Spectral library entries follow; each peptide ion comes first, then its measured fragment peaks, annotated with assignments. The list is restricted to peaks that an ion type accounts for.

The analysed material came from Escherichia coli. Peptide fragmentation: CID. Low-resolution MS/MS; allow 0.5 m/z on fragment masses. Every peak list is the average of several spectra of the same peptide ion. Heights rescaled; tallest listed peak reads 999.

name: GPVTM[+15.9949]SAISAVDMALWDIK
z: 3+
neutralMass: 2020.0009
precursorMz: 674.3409
x: [561.20, 824.10, 938.20, 745.60, 731.00, 773.40, 991.50, 931.40, 562.20, 375.30, 746.50, 1030.50, 639.00, 642.30, 876.40, 992.40, 774.30, 573.30, 457.40, 515.90, 932.50, 260.30, 502.20, 571.30, 1031.60, 546.00]
ab: [999, 694, 655, 652, 575, 422, 391, 276, 265, 245, 228, 218, 210, 204, 200, 193, 192, 183, 156, 146, 114, 97, 95, 95, 93, 93]
ann: ["y4+", "b16++", "b18++", "y6+", "b15++", "b8+", "y8+", "b10+", "y4+ isotope", "y3+", "y6+ isotope", "b11+", "b13++", "b7-H2O+", "y7+", "y8+ isotope", "b8+ isotope", "b12++", "b10-H2O++", "b11++", "b10+ isotope", "y2+", "b5+", "b6-H2O+", "b11+ isotope", "y9++"]
Probability: 0.99